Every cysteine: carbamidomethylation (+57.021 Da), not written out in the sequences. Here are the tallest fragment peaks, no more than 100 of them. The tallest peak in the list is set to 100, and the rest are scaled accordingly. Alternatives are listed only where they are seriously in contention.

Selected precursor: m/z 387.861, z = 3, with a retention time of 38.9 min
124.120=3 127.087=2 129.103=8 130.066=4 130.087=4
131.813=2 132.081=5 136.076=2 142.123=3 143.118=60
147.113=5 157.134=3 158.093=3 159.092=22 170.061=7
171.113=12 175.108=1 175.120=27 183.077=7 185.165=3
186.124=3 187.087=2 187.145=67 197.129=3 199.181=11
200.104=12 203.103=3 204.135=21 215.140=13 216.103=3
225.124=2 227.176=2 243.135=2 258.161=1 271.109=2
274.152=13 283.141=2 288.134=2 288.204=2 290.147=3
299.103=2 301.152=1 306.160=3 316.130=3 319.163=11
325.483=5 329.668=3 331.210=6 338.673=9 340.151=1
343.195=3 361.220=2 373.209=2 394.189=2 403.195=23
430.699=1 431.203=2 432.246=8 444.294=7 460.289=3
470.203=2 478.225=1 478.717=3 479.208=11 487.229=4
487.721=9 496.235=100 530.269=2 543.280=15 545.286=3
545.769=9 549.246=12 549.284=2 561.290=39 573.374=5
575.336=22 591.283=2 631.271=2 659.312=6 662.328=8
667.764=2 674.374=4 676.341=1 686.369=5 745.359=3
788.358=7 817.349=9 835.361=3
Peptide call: AVWEETRDR - very high, 99%
PTMs: none
Monoisotopic mass: 1160.5574 Da
Explained intensity: 43%
Bonds covered: 7 of 8
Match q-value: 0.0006
From protein: Sialic acid-binding Ig-like lectin 9 (SIGLEC9, Q9Y336)
Protein positions: 82-90
Order not fixed by the main ion series: T6-R7
Assignments: 496.235 (y7++); 143.118 (a2); 175.120 (y1); 403.195 (y6++); 159.092 (Imm-W); 274.152 (y4++); 171.113 (b2); 545.769 (y8++); 487.721 (y7-NH3++); 338.673 (y5++); 788.358 (y6-NH3); 659.312 (y5-NH3); 487.229 (y7-H2O++); 290.147 (y2); 158.093 (y1-NH3); 316.130 (internal WE); 329.668 (y5-H2O++); 394.189 (y6-H2O++); 530.269 (y4-NH3); 288.134 (internal WE-CO); 676.341 (y5)

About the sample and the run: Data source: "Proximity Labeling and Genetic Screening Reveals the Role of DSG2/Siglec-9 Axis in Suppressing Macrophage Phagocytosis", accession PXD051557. The sample derives from Homo sapiens. Experimental condition: strain: A375 melanoma cell line; material: cells; extract: streptavidin enrichment of biotinylated proteins. Protease used: trypsin. Acquisition details: instrument Q Exactive, fragmentation HCD.